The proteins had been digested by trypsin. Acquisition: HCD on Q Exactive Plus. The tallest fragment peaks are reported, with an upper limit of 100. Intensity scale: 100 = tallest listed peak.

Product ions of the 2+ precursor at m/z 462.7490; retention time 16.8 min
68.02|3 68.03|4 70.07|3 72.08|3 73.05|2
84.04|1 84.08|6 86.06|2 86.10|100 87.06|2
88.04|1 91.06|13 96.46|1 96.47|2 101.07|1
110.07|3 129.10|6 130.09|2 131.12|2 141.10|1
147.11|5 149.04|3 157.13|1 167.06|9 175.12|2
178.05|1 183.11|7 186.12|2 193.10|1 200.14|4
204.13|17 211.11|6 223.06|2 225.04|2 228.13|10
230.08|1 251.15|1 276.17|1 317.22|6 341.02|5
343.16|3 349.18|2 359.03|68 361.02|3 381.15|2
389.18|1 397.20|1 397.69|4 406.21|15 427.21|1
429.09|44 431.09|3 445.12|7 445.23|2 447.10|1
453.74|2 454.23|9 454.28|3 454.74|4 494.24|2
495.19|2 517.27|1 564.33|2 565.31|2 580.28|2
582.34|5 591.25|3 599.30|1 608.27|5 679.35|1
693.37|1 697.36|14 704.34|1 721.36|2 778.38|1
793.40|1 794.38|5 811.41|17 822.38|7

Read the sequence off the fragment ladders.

The precursor ion (m/z 462.7490, charge 2+) has a neutral mass of 923.483 Da.

Here is the y series, read from the C-terminus and starting from water plus a proton (19.018):
y1 147.11: +128.09 = K
y2 204.13: +57.02 = G
y3 317.22: +113.09 = L/I
y5 582.34: +265.12 = a gap that could be H + Q
y6 697.36: +115.02 = D
y7 811.41: +114.05 = N
From the last y ion to the intact peptide (MH+): 113.08 = L/I

From a start of one proton (1.007), the b ions read from the N-terminal end:
b2 228.13: +227.12 = a gap that could be A + R, or L/I + N, or Q + V
b3 343.16: +115.03 = D
b5 608.27: +265.11 = a gap that could be H + Q
b6 721.36: +113.09 = L/I
b7 778.38: +57.02 = G
Delta (MH+ - H2O - last b): 128.10 = K

These singly charged ions give only part of the sequence: LND<265.11>LGK. L is written for L/I.

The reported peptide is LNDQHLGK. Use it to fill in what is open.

265.11: QH, 265.117 by calculation
Calculated mass 923.482 Da; observed 923.483 Da.

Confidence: 0.99
Peak labels:
| m/z | ion |
|---|---|
| 147.11 | y1 |
| 204.13 | y2 |
| 317.22 | y3 |
| 582.34 | y5 |
| 697.36 | y6 |
| 349.18 | y6++ |
| 811.41 | y7 |
| 406.21 | y7++ |
| 228.13 | b2 |
| 343.16 | b3 |
| 608.27 | b5 |
| 721.36 | b6 |
| 778.38 | b7 |
| 129.10 | y1-H2O |
| 130.09 | y1-NH3 |
| 186.12 | y2-H2O |
| 565.31 | y5-NH3 |
| 679.35 | y6-H2O |
| 793.40 | y7-H2O |
| 794.38 | y7-NH3 |
| 397.20 | y7-H2O++ |
| 397.69 | y7-NH3++ |
| 211.11 | b2-NH3 |
| 591.25 | b5-NH3 |
| 704.34 | b6-NH3 |
| 200.14 | a2 |
| 580.28 | a5 |
| 693.37 | a6 |
| 453.74 | p-H2O++ |
| 230.08 | int ND |
| 251.15 | int HL |
| 381.15 | int DQH |
| 494.24 | int DQHL |
| 495.19 | int NDQH |
| 84.04 | immonium Q-NH3 |
| 84.08 | immonium K-NH3 |
| 86.10 | immonium L/I |
| 87.06 | immonium N |
| 88.04 | immonium D |
| 101.07 | immonium Q |
| 110.07 | immonium H |